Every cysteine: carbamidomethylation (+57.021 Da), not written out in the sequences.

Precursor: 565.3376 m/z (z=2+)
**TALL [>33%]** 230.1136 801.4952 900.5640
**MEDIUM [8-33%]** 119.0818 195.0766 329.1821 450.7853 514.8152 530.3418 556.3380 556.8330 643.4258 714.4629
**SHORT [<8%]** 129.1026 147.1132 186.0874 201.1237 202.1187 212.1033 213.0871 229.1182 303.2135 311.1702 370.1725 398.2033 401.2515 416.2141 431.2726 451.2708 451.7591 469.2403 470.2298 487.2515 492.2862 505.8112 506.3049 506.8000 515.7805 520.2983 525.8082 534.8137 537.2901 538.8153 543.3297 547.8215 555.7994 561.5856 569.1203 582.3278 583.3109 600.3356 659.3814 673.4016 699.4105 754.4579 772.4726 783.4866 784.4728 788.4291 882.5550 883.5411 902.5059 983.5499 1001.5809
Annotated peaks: y1 at 147.1132, y2 at 303.2135, y3 at 431.2726, y4 at 530.3418, y5 at 643.4258, y6 at 714.4629, y7 at 801.4952, y7++ at 401.2515, y8 at 900.5640, y8++ at 450.7853, y9++ at 514.8152, b2 at 230.1136, b3 at 329.1821, b4 at 416.2141, b5 at 487.2515, b6 at 600.3356, b7 at 699.4105, b9++ at 492.2862, y1-H2O at 129.1026, y7-H2O at 783.4866, y7-NH3 at 784.4728, y8-H2O at 882.5550, y8-NH3 at 883.5411, y9-H2O++ at 505.8112, y9-NH3++ at 506.3049, b2-H2O at 212.1033, b2-NH3 at 213.0871, b3-H2O at 311.1702, b4-H2O at 398.2033, b5-H2O at 469.2403, b5-NH3 at 470.2298, b6-H2O at 582.3278, b6-NH3 at 583.3109, a2 at 202.1187, p-H2O++ at 556.3380
Top candidate: TQVSAIVQRK - near certain
Modifications: none
Theoretical neutral mass: 1128.6615 Da
Precursor mass error: -0.8 ppm
Backbone bonds with an ion: 9 of 9
Measured neutral mass: 1128.661 Da

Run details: Sample details: run type: standard. Fragmentation method: HCD. Origin: chemical peptide synthesis.